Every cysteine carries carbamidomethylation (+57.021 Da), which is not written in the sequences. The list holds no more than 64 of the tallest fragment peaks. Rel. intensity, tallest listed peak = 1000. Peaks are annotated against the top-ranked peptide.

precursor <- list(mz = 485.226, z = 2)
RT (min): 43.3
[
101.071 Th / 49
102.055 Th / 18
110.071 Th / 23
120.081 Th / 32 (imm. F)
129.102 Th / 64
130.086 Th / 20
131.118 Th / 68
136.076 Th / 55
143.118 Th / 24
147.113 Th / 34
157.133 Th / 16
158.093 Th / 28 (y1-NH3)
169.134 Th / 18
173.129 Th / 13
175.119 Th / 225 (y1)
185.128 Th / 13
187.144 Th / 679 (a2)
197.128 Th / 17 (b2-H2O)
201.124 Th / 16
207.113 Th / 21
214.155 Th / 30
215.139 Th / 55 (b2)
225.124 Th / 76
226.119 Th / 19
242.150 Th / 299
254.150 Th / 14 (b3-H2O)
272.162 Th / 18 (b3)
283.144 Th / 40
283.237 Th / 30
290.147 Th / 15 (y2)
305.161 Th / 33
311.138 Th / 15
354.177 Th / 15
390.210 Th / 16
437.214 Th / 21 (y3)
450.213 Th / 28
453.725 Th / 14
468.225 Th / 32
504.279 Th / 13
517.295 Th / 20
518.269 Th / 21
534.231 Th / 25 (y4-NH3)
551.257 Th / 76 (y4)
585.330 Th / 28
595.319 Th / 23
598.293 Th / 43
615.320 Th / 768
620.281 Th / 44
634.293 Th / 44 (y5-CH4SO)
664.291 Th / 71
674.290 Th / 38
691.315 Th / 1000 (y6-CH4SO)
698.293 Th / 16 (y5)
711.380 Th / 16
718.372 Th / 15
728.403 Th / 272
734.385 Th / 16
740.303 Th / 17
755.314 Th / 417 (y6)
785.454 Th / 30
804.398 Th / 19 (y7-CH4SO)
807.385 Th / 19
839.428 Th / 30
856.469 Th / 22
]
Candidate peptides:
1) TIGM(ox)NFDR (confidence 99%)
PTMs: oxidation on M4; Chemical formula: C40H64N12O14S; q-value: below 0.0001; Source protein: Cytochrome c oxidase subunit 1 (COI, A0A1W5RZT8); Precursor neutral mass: 968.437 Da; Order not fixed by the main ion series: T1-I2

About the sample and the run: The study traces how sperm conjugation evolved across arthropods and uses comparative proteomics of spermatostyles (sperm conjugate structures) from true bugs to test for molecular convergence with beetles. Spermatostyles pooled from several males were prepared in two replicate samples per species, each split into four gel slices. Experimental condition: organism: Cuerna striata; material: spermatostyles (pooled from several males); extract: SDS-PAGE gel slice, in-gel tryptic digest; fraction: gel slice 2. Protease used: trypsin. Acquired on Orbitrap Fusion Lumos.